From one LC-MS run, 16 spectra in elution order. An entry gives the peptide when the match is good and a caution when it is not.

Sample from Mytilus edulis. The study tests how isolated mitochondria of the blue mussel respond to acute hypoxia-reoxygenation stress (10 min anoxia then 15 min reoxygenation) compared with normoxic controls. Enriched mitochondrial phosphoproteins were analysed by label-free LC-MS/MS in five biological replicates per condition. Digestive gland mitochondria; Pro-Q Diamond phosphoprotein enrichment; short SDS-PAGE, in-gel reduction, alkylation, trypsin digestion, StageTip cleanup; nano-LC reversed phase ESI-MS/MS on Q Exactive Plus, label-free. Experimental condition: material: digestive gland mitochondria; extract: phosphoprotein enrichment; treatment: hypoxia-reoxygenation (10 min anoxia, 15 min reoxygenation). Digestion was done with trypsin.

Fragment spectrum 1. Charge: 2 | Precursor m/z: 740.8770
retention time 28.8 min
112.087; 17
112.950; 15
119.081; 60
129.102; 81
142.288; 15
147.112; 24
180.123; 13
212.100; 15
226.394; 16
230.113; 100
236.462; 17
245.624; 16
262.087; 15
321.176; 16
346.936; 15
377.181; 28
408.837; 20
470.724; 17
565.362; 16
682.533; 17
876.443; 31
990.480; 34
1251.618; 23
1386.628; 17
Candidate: TQFINPNKTDSSK at M+1, probability 99%
Cleavages seen: 6 of 12; Observed mass: 1479.739 Da (M+1 peak)
Annotated peaks:
b2	230.11
y1-H2O	129.10
y9	990.48
y8	876.44
b3	377.18
y1	147.11
y3	321.18
b2-H2O	212.10

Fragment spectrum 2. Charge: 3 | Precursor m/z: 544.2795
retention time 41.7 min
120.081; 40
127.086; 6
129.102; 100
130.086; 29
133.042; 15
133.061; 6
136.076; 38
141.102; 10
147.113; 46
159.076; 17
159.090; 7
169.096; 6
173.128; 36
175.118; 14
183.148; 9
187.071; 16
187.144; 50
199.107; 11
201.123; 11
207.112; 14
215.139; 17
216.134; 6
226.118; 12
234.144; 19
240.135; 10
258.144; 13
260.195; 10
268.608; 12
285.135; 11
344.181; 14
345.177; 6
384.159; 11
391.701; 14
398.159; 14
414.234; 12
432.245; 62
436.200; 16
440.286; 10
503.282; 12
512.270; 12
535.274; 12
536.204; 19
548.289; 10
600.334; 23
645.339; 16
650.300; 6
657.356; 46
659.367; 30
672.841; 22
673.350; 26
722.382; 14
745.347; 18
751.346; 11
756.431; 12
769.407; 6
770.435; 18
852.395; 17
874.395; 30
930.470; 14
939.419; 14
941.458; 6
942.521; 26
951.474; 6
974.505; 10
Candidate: DAVGC[+57.0215]GKWERPQVK at M+1, probability 75%
Observed mass: 1629.817 Da (M+1 peak)
Annotated peaks:
y1-H2O	129.10
y1	147.11
b8	874.40
y1-NH3	130.09
y7	942.52
y11^2	672.84
a2	159.08
b2	187.07
immonium C(cam)	133.04
y12^2	722.38
a3	258.14
y6	756.43
immonium W	159.09

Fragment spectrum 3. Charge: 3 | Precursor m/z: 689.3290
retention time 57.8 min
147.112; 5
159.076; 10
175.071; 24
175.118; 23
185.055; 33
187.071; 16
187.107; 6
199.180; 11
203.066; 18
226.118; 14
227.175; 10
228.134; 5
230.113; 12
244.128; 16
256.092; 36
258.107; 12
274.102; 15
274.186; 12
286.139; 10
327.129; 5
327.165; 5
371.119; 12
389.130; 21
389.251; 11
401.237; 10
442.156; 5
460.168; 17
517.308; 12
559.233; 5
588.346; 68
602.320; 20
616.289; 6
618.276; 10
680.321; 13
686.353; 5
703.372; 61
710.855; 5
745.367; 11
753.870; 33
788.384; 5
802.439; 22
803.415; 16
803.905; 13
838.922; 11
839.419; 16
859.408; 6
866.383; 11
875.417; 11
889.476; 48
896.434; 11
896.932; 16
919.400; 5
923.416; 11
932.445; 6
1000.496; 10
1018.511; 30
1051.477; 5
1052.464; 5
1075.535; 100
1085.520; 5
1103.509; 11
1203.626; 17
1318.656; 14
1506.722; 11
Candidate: DSADAVSTDKGESVDAQELK at M+1, probability 99%
Cleavages seen: 15 of 19; Observed mass: 2064.965 Da (M+1 peak)
Annotated peaks:
y10	1075.54
y5	588.35
y6	703.37
y8	889.48
b3-H2O	256.09
b2-H2O	185.06
y14^2	753.87
y9	1018.51
a2	175.07
y7	802.44
b4	389.13
y11^2	602.32
b2	203.07
y11	1203.63
b5	460.17
y15^2	803.42
y16^2 M+1	839.42
internal AD	187.07
y17^2 M+1	896.93
internal DK	244.13
b3	274.10
y12	1318.66
y4	517.31
b4-H2O	371.12
y14	1506.72
y14-NH3^2	745.37
y17^2	896.43
y16^2	838.92
y9-H2O	1000.50
internal SA	159.08
internal DAV	286.14
internal VS	187.11
y1	147.11
b5-H2O	442.16
b6	559.23

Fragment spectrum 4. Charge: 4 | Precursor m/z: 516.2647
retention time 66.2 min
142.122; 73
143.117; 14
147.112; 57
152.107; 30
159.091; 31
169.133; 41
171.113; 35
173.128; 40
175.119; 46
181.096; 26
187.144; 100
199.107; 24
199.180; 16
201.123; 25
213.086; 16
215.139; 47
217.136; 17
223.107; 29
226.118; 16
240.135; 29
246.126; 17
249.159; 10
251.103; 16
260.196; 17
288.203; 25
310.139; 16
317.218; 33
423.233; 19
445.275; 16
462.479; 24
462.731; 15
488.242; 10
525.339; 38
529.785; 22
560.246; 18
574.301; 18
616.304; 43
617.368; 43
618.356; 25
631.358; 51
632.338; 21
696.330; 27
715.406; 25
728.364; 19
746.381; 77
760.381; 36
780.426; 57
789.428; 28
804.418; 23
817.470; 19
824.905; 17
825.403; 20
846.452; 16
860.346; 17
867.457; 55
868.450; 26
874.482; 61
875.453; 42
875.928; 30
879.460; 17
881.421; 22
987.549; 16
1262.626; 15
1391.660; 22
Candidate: LTPTEKEDC[+57.0215]IKDWQGIK at M+1, probability 99%
Cleavages seen: 14 of 16; Observed mass: 2061.030 Da (M+1 peak)
Annotated peaks:
a2	187.14
y6	746.38
y7	874.48
y1	147.11
y5	631.36
b2	215.14
y15^3	616.30
y12^2	760.38
y3	317.22
immonium W	159.09
y11^2	696.33
y15^4	462.48
y11	1391.66
y13^2 M+1	825.40
y6-H2O	728.36
y9^2	574.30
y13^2	824.91
y2	260.20
y8	987.55
y4	445.28
y10	1262.63
y15^4 M+1	462.73

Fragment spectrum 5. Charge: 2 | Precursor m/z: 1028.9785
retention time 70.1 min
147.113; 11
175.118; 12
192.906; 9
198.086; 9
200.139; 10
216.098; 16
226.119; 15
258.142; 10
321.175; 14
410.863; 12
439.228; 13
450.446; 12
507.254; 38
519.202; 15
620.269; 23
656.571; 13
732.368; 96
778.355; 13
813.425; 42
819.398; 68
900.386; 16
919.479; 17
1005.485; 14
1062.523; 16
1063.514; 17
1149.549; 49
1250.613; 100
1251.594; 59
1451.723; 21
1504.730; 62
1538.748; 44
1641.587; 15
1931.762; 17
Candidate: SDSQTSSITSGSVSPQWSSK at M+1, probability 99%
Cleavages seen: 10 of 19; Observed mass: 2055.942 Da (M+1 peak)
Annotated peaks:
y12	1250.61
y6	732.37
y7	819.40
y11	1149.55
y4	507.25
y10	1062.52
internal SQ	216.10
internal PQ	226.12
b5	519.20
y9	1005.49
y3	321.18
y1	147.11
internal SQ-H2O	198.09

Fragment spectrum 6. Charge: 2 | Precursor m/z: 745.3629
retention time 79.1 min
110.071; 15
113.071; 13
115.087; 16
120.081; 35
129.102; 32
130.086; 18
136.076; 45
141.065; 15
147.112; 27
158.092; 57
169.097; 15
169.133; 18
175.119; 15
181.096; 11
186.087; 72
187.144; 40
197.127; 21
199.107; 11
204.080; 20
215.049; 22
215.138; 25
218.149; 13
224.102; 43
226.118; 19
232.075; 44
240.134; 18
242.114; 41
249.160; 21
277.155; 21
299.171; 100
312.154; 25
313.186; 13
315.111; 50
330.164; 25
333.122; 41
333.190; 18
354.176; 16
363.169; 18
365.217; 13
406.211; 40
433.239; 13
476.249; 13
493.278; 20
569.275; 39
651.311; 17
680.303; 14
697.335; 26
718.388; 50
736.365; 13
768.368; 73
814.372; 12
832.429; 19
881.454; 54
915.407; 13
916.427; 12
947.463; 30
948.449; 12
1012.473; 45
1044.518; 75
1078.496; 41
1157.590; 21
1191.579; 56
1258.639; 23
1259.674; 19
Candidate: ITDFPTYSMTNAK at M+1, probability 90%
Cleavages seen: 8 of 12; Observed mass: 1488.711 Da (M+1 peak)
Annotated peaks:
y9	1012.47
immonium Y	136.08
a2	187.14
immonium F	120.08
y1-H2O	129.10
y1	147.11
b3	330.16
b2	215.14
b3-H2O	312.15
b2-H2O	197.13
y1-NH3	130.09
y6	651.31
y2	218.15
y4	433.24
y7	814.37

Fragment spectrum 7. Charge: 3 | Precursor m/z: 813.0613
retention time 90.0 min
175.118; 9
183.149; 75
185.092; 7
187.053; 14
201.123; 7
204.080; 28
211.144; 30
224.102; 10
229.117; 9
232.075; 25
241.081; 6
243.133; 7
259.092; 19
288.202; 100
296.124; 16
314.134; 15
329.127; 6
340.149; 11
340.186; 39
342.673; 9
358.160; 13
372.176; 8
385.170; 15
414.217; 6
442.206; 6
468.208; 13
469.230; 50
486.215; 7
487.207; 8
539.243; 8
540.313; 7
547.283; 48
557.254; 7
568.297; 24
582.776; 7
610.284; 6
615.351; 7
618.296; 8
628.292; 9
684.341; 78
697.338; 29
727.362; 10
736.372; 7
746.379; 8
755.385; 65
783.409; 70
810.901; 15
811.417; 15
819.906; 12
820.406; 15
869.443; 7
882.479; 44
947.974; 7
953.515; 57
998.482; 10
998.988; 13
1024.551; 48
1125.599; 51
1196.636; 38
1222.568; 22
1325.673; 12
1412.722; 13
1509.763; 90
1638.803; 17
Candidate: GC[+71.0371]PIEEVEPSEATAAVVHGSDLR, probability 75%
Observed mass: 2436.162 Da
Annotated peaks:
y2	288.20
y15	1509.76
y6	684.34
internal PI-CO	183.15
y7	783.41
y15^2	755.39
y9	953.52
y11	1125.60
internal PIEE	469.23
y5	547.28
y10	1024.55
y8	882.48
internal PIE	340.19
y12	1196.64
internal PI	211.14
internal PIEEVE	697.34
a2	204.08
b2	232.08
internal PIEEV	568.30
internal EE	259.09
y16	1638.80
internal EPS-H2O	296.12
internal PSEA	385.17
y16^2 M+1	820.41
internal EPS	314.13
y16-H2O^2	810.90
y14	1412.72
internal EEV	358.16
y19^2 M+1	998.99
y16^2	819.91
y13	1325.67
internal EEV-H2O	340.15
y19^2	998.48
internal EV	229.12
y6^2	342.67
y1	175.12
y15-H2O^2	746.38
internal IEE	372.18
internal EV-CO	201.12
internal PS	185.09
internal IE	243.13
internal PSEATA	557.25
y17^2	869.44
b3	329.13
a4	414.22
internal EE-H2O	241.08
b4	442.21

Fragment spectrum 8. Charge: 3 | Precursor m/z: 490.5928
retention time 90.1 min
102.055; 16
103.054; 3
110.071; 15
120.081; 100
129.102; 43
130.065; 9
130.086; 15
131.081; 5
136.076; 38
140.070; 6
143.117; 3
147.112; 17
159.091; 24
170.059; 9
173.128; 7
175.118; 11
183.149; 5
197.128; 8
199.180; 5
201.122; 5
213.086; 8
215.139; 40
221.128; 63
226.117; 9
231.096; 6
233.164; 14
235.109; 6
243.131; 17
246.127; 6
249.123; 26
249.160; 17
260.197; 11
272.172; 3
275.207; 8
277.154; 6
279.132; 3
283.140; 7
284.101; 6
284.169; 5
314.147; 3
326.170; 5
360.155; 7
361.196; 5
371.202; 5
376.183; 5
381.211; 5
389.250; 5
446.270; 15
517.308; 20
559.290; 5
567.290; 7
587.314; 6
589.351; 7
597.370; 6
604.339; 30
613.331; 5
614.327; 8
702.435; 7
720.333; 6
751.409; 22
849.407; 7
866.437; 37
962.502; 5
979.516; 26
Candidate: LETFLDFSAGGK[+57.0215]K, probability 60%
Observed mass: 1468.757 Da
Annotated peaks:
immonium F	120.08
internal TF-CO	221.13
y1-H2O	129.10
a2	215.14
b7	866.44
b5	604.34
internal TF	249.12
y9	979.52
y7	751.41
y5	517.31
y1	147.11
b2	243.13
immonium E	102.06
y4	446.27
y1-NH3	130.09
internal ET-H2O	213.09
y11^2	614.33
y8-NH3	849.41
internal FS	235.11
internal ET	231.10
y6-NH3	587.31
internal FLD	376.18
y3	389.25
internal AGGK[+57.0215]	371.20
y9-NH3	962.50
b3-H2O	326.17

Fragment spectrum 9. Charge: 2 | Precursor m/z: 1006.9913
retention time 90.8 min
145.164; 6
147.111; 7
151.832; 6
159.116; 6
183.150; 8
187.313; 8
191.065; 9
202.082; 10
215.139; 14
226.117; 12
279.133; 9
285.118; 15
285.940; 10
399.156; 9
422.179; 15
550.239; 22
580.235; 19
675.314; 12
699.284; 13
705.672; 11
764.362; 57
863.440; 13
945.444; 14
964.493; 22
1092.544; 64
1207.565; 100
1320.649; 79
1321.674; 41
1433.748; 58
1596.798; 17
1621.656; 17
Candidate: unassigned
Observed mass: 2011.968 Da

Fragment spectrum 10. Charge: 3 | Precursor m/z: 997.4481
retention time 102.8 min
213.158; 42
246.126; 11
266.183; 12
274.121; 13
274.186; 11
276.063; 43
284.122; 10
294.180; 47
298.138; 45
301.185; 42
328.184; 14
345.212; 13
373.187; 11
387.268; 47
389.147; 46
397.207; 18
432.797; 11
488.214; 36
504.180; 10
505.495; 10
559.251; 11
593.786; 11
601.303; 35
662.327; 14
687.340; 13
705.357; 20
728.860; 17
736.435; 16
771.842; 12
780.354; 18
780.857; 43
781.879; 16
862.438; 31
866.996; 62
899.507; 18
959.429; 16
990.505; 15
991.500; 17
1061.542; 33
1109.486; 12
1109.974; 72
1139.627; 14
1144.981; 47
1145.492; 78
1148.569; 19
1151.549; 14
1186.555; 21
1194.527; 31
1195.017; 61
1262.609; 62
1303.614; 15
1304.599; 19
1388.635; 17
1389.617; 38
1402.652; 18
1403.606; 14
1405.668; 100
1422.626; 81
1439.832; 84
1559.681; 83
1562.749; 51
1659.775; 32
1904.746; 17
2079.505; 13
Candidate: LVDC[+57.0215]LVAGEDEEVHC[+57.0215]NSAQSLC[+57.0215]DIVR at M+2, probability 90%
Cleavages seen: 16 of 25; Observed mass: 2989.322 Da (M+2 peak)
Annotated peaks:
y13	1559.68
y12	1422.63
y20^2 M+1	1145.49
y11	1262.61
y3	387.27
y20^2	1144.98
internal DC[+57.0215]L	389.15
y13^2 M+1	780.86
b2	213.16
b4	488.21
b5	601.30
y9	1061.54
y7	862.44
y21^2	1194.53
y10	1148.57
y13^2	780.35
y8 M+1	991.50
y8	990.51
y5	662.33
b3	328.18
y19^2	1109.49
y13-NH3^2	771.84
y2	274.19
internal C[+57.0215]LV	373.19

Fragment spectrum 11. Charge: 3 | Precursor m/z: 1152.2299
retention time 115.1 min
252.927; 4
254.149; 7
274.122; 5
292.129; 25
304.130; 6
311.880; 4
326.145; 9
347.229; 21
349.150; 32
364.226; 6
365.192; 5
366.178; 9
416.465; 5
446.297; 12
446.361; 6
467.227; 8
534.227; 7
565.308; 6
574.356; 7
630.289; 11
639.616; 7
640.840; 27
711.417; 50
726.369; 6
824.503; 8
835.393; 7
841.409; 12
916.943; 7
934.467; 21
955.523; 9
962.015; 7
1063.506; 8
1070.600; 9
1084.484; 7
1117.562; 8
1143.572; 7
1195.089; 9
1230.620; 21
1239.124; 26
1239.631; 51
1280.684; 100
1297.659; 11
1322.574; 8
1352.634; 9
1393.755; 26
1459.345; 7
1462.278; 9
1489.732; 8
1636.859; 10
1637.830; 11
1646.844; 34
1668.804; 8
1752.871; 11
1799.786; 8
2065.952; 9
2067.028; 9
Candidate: GQYQGLSQDPNSLSNLDQ[+0.9840]DLPNNMIHQVSIK, probability 35%; alternatively GQYQGLSQDPNSLSNLDQDLPNNMIHQVSIK at M+1, probability 35%; alternatively GQYQGLSQDPNSLSN[+0.9840]LDQDLPNNMIHQVSIK, probability 15%
The 1 Da shift has two readings: isotope or deamidation.
Observed mass: 3453.668 Da
Annotated peaks for the first candidate:
y11	1280.68
y22^2	1239.63
y6	711.42
b3	349.15
y11^2	640.84
y12	1393.76
internal QY	292.13
y22-H2O^2	1230.62
y3	347.23
y4	446.30
b6-NH3	630.29
y14	1637.83
y15	1752.87
y8	955.52
internal PNN	326.15
y18	2067.03
y24-NH3^2	1352.63
y27^2	1489.73
b17-H2O	1799.79
y7	824.50
y5	574.36
b5	534.23
internal HQV	365.19

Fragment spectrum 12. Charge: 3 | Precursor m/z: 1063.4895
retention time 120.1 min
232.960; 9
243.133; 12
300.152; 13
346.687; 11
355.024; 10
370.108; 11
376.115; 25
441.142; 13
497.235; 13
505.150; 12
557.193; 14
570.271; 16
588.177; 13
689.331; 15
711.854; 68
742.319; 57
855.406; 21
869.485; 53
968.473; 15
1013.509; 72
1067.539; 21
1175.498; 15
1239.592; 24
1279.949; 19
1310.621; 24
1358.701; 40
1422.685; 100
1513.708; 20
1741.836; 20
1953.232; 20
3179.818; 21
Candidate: IGC[+57.0215]ENITNYPN[+0.9840]GIDISDAGDVLIGDSHGNR at M+1, probability 35%; alternatively IGC[+57.0215]ENITN[+0.9840]YPNGIDISDAGDVLIGDSHGNR at M+1, probability 10%; alternatively IGC[+57.0215]EN[+0.9840]ITNYPNGIDISDAGDVLIGDSHGNR at M+1, probability 10%
Observed mass: 3187.447 Da (M+1 peak)
Annotated peaks for the first candidate:
y7	742.32
y13	1310.62
y12	1239.59
y8	855.41
y10	1067.54
y5	570.27
y9	968.47
b5-NH3	557.19

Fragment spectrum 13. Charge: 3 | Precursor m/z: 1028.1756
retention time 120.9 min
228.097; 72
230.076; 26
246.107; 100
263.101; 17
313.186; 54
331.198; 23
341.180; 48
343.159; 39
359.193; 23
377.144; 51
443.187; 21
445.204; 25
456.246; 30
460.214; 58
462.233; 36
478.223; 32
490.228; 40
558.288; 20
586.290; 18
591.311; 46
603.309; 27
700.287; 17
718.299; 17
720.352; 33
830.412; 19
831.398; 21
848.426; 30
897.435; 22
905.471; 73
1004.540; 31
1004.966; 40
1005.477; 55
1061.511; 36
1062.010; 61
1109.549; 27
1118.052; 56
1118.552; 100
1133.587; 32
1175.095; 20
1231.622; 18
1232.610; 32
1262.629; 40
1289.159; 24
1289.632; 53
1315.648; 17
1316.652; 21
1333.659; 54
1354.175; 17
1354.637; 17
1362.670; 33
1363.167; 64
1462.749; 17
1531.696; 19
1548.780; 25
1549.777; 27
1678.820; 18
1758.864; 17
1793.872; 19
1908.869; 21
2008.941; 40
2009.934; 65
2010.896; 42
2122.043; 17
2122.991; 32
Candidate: SGTIFDNILITDDESKAEEVGKELW[+15.9949]EK, probability 60%
Observed mass: 3081.505 Da
Annotated peaks:
b21^2 M+1	1118.55
b3	246.11
y7	905.47
b3-H2O	228.10
y17 M+1	2009.93
y23^2 M+1	1363.17
y18^2 M+1	1062.01
y3-H2O	460.21
b21^2	1118.05
y17^2 M+1	1005.48
y11	1333.66
internal FDN	377.14
b4-H2O	341.18
y4	591.31
internal IFDN	490.23
y17	2008.94
y17^2	1004.97
y10	1262.63
internal DNI	343.16
y18^2	1061.51
y23^2	1362.67
y5	720.35
y9	1133.59
y3	478.22
y8	1004.54
b8	848.43
internal DNIL	456.25
y13 M+1	1549.78
y19-NH3^2	1109.55
internal DN	230.08
y13	1548.78
internal ELW[+15.9949]	445.20
a4	331.20
b4	359.19
y11-NH3	1316.65
b8-NH3	831.40
y9-H2O^2	558.29
b8-H2O	830.41
y21^2	1231.62
y18	2122.04
b7-NH3	718.30
internal FD	263.10
y23-NH3^2	1354.18
y11-H2O	1315.65

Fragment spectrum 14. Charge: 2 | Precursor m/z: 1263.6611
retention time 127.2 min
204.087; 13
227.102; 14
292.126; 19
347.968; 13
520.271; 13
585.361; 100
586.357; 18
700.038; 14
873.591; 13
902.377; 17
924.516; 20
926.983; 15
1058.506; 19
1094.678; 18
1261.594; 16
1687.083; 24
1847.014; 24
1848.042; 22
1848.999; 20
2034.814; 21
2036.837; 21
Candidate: GYAVAGC[+57.0215]PPELM[+15.9949]GIGPAVAIPEVLK at M+1, probability 60%
Observed mass: 2525.308 Da (M+1 peak)
Annotated peaks:
y5	585.36
y18	1847.01
b3	292.13

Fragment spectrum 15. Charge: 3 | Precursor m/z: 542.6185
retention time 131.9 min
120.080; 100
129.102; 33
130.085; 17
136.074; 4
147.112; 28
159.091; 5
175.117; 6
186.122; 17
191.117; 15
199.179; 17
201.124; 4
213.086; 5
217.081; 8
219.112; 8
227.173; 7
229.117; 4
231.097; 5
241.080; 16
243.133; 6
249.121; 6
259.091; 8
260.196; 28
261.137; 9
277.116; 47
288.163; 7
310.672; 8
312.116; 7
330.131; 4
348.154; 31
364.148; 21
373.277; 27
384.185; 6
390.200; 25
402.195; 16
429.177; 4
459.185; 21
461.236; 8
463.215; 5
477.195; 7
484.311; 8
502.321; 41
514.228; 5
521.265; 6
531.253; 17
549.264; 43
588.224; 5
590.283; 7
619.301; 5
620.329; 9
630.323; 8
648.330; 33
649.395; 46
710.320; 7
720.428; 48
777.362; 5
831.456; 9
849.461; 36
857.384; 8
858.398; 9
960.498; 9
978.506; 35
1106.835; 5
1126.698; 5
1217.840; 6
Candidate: GKTDFVEEAFELIK, probability 75%
Observed mass: 1624.834 Da
Annotated peaks:
immonium F	120.08
y6	720.43
internal FE	277.12
y5	649.40
b5	549.26
y4	502.32
y7	849.46
y8	978.51
y1-H2O	129.10
b6	648.33
internal EAF	348.15
y2	260.20
y1	147.11
y3	373.28
internal FEL	390.20
internal TDF	364.15
y1-NH3	130.09
b2	186.12
b5-H2O	531.25
internal LI-CO	199.18
internal EE-H2O	241.08
b4	402.20
internal AF-CO	191.12
y7-H2O	831.46
y8-H2O	960.50
internal AF	219.11
b6-H2O	630.32
internal AFEL	461.24
internal EE	259.09
internal TD	217.08
y4-H2O	484.31
internal EEAF	477.20
internal LI	227.17
internal EL	243.13
a5	521.27
internal FE-CO	249.12
b4-H2O	384.19
internal TDFV	463.22
b7	777.36
internal EE-CO	231.10
internal VE-CO	201.12
internal VE	229.12

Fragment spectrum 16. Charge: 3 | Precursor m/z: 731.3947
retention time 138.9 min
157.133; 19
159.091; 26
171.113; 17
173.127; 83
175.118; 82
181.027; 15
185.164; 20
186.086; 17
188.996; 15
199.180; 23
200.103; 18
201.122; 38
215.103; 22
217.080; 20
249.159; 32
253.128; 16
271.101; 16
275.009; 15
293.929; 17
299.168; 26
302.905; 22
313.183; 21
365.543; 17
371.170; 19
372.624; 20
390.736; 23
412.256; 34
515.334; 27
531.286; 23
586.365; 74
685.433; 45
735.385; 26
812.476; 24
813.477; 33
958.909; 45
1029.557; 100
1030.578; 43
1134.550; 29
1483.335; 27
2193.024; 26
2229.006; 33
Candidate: AIAGVIGGSYSSVSEQVANLLR at M+1, probability 90%
Cleavages seen: 7 of 21; Observed mass: 2191.162 Da (M+1 peak)
Annotated peaks:
y9	1029.56
y1	175.12
y5	586.37
y6	685.43
b5	412.26
y4	515.33
internal QVA	299.17
b4	313.18
a2	157.13